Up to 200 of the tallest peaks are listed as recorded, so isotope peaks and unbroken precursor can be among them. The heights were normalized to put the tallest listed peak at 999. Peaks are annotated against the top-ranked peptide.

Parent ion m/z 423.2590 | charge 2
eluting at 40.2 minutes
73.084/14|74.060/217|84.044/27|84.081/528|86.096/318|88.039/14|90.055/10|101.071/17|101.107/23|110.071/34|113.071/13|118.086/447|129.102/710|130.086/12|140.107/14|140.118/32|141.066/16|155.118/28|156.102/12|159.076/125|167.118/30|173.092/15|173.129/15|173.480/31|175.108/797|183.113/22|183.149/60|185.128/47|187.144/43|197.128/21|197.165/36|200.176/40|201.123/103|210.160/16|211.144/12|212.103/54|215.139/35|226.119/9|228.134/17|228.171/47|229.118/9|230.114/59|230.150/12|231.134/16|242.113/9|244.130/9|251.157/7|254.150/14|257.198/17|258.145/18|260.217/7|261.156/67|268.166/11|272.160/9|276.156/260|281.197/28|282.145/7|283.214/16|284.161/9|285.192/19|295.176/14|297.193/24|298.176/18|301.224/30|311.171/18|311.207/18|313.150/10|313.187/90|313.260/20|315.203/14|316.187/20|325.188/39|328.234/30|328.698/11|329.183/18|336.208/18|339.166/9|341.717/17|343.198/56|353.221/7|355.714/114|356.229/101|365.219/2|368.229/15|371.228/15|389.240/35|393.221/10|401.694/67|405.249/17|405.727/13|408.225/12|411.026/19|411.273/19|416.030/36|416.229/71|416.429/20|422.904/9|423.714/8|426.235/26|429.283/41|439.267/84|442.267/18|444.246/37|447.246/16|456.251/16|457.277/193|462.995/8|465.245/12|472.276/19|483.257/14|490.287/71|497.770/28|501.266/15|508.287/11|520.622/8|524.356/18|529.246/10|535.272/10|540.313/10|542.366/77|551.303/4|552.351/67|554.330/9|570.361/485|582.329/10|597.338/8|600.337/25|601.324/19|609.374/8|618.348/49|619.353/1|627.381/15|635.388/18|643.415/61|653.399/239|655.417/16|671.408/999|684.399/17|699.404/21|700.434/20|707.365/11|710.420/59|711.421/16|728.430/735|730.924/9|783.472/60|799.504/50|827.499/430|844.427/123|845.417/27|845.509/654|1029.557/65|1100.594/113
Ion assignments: y1 at 118.086, y2 at 175.108, y3 at 276.156, y4 at 389.240, y5 at 490.287, y7 at 618.348, b2 at 228.171, b3 at 285.192, b4 at 356.229, b5 at 457.277, b6 at 570.361, b7 at 671.408, b7^2 at 336.208, b8 at 728.430, y3-H2O at 258.145, y4-H2O at 371.228, y5-H2O at 472.276, y7-H2O at 600.337, y8-H2O at 699.404, b2-H2O at 210.160, b2-NH3 at 211.144, b3-NH3 at 268.166, b5-H2O at 439.267, b6-H2O at 552.351, b7-H2O at 653.399, b8-H2O at 710.420, b8-H2O^2 at 355.714, a1 at 101.107, a2 at 200.176, a3 at 257.198, a4 at 328.234, a5 at 429.283, a6 at 542.366, a7 at 643.415, a8 at 700.434, precursor at 845.509, int(TG-H2O) at 141.066, int(TG) at 159.076, int(AT) at 173.092, int(TL-CO) at 187.144, int(TL-H2O) at 197.128, int(GAT-H2O) at 212.103, int(TL) at 215.139, int(VGA) at 228.134, int(GAT) at 230.114, int(LTG-H2O) at 254.150, int(LTG) at 272.160, int(TLT-H2O) at 298.176, int(TLT) at 316.187, int(VGAT) at 329.183, int(GATL) at 343.198, immonium T at 74.060, immonium K-NH3 at 84.081, immonium L/I at 86.096, y7 13C at 619.353, b8-H2O 13C at 711.421
Candidate: KVGATLTGV
Certainty: 0.99
Chemical formula: C37H68N10O12; Monoisotopic mass: 844.5018 Da; Mass error: +1.9 ppm; Matched intensity: 69%; Bond coverage: 7 of 8; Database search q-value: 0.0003; Source protein: Mitochondrial ubiquitin ligase activator of NFKB 1 (MUL1, Q969V5); Residues: 190-198; Precursor neutral mass: 844.503 Da; Stretches of unproven order: K1-V2

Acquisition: The specimen is from Homo sapiens. The sample: run type: fraction series; strain: SK-N-MC expressing HLA-A*02:01; material: cells; health: Ewing sarcoma; treatment: untreated; extract: HLA class I peptides (bb7.2 immunoprecipitation); fraction: 5. The peptides were analyzed without enzymatic digestion. The spectra were recorded on Orbitrap Fusion.